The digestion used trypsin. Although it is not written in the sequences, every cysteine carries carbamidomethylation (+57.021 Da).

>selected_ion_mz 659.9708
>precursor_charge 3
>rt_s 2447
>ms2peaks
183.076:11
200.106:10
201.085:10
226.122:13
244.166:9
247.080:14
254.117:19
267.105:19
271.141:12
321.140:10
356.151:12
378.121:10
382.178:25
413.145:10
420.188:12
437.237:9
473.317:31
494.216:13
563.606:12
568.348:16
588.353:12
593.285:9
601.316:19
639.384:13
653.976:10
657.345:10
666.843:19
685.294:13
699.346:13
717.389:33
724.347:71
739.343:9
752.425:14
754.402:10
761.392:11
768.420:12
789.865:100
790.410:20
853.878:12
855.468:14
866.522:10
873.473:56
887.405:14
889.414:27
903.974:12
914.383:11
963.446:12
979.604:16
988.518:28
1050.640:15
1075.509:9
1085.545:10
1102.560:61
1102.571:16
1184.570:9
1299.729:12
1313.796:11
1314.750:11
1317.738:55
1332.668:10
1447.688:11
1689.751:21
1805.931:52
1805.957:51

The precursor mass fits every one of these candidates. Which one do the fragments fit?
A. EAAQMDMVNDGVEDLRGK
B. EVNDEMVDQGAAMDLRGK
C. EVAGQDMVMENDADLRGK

Candidate A: EAAQMDMVNDGVEDLRGK. Looking at matched b and y ions, we get 16 for A, 3 for B and 2 for C.

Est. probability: 99%
Fragment ions: 183.076 [b2-H2O+]; 200.106 [internal-AQ]; 201.085 [b2+]; 254.117 [b3-H2O+]; 271.141 [internal-AAQ]; 378.121 [internal-MDM]; 382.178 [b4-H2O+]; 437.237 [y8++]; 473.317 [y4+]; 588.353 [y5+]; 593.285 [y16+++]; 601.316 [y11++]; 653.976 [precursor-H2O+++]; 666.843 [y12++]; 717.389 [y6+]; 724.347 [y13++]; 789.865 [y14++]; 853.878 [y15++]; 855.468 [y8-H2O+]; 873.473 [y8+]; 889.414 [y16++]; 988.518 [y9+]; 1085.545 [y10-NH3+]; 1102.560 [y10+]; 1184.570 [y11-NH3+]; 1332.668 [y12+]; 1447.688 [y13+]; 1689.751 [y15-NH3+]